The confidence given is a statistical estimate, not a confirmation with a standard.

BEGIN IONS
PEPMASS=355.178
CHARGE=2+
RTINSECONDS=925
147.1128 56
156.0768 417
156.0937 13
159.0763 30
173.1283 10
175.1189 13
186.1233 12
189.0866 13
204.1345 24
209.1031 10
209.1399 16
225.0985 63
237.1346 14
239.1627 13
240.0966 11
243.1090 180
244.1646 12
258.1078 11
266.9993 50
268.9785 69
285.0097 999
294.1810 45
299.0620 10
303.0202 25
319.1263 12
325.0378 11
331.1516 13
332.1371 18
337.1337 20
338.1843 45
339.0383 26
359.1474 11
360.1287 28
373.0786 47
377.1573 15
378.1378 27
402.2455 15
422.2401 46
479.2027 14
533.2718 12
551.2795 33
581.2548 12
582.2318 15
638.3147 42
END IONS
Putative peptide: ASEGAFK
Confidence: 90%
Chemical formula: C31H48N8O11 | Matched intensity: 10% | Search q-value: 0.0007 | Order not shown by the fragments: G4-A5
Matched peaks:
147.1128	y(1)
294.1810	y(2)
422.2401	y(4)
551.2795	y(5)
638.3147	y(6)
159.0763	b(2)
533.2718	y(5)-18

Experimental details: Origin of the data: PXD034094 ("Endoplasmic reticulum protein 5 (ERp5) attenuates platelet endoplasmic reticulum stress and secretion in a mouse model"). Sample organism: Mus musculus. Recorded for this sample: genotype: wild type; material: platelet releasate; treatment: thrombin 0.5 U/ml; time: 5 min; sex: male. Digestion protease: trypsin. Instrument: Q Exactive HF (fragmentation by HCD).